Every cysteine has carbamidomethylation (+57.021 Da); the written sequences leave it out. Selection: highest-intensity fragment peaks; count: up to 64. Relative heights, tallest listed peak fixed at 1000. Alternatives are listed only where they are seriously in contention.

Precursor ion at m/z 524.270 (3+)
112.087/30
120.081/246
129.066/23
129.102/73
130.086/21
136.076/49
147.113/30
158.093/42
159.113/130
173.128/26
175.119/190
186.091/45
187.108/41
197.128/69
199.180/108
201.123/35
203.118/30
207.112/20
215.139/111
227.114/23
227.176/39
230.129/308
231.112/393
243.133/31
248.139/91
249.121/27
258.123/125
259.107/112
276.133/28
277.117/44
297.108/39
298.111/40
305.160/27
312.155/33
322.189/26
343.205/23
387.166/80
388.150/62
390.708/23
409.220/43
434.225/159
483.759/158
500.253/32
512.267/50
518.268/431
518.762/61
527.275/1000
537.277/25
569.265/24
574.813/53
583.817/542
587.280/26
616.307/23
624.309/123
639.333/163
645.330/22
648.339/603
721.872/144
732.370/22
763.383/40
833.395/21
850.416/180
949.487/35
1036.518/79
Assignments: 175.119 [y1], 322.189 [y2], 409.220 [y3], 537.277 [y4], 624.309 [y5], 390.708 [y6++], 434.225 [y7++], 483.759 [y8++], 527.275 [y9++], 583.817 [y10++], 648.339 [y11++], 721.872 [y12++], 276.133 [b2], 158.093 [y1-NH3], 305.160 [y2-NH3], 763.383 [y6-NH3], 850.416 [y7-NH3], 949.487 [y8-NH3], 1036.518 [y9-NH3], 518.762 [y9-NH3++], 574.813 [y10-H2O++], 639.333 [y11-H2O++], 258.123 [b2-H2O], 259.107 [b2-NH3], 387.166 [b3-H2O], 388.150 [b3-NH3], 500.253 [b4-H2O], 587.280 [b5-H2O], 616.307 [b11-H2O++], 248.139 [a2], 159.113 [int(SV-CO)], 173.128 [int(IS-CO)], 187.108 [int(SV)], 201.123 [int(IS)], 215.139 [int(EI-CO)], 243.133 [int(EI)], 277.117 [int(FE)], 112.087 [immonium R-NH3], 120.081 [immonium F]
Peptide: QFEISVSRSQSFR, probability 99%
Calculated mass: 1569.7900 Da
Matched intensity: 72%

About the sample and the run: Sample details: run type: standard. Tandem mass spectra were obtained by HCD. The sample consists of synthetic peptides.